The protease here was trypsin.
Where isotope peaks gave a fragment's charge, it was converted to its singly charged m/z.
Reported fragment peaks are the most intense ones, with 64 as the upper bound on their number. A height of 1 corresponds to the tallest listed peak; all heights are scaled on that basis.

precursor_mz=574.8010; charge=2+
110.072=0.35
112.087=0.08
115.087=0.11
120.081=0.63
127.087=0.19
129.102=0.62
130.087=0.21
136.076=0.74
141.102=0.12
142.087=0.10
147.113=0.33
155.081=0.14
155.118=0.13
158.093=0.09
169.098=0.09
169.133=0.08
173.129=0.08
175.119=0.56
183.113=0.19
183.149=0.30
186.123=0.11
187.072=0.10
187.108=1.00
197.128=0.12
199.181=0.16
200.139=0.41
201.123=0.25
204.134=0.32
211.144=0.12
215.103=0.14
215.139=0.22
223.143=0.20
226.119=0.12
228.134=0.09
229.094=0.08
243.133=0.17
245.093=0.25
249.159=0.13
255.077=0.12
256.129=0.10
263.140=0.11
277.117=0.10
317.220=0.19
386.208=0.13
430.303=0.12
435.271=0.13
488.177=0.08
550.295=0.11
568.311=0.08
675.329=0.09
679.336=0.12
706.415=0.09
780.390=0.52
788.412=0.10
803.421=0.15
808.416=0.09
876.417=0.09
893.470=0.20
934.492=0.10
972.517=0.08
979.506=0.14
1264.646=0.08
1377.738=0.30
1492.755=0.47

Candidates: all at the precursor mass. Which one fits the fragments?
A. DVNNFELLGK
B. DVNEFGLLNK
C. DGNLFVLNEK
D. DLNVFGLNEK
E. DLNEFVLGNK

A - DVNNFELLGK.

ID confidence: secure, 99%
Peak assignments:
187.11,a2+
120.08,Imm-F
129.10,y1-H2O+
147.11,y1+
204.13,y2+
130.09,y1-NH3+
317.22,y3+
215.10,b2+
430.30,y4+
186.12,y2-H2O+
934.49,y8+
706.42,y6+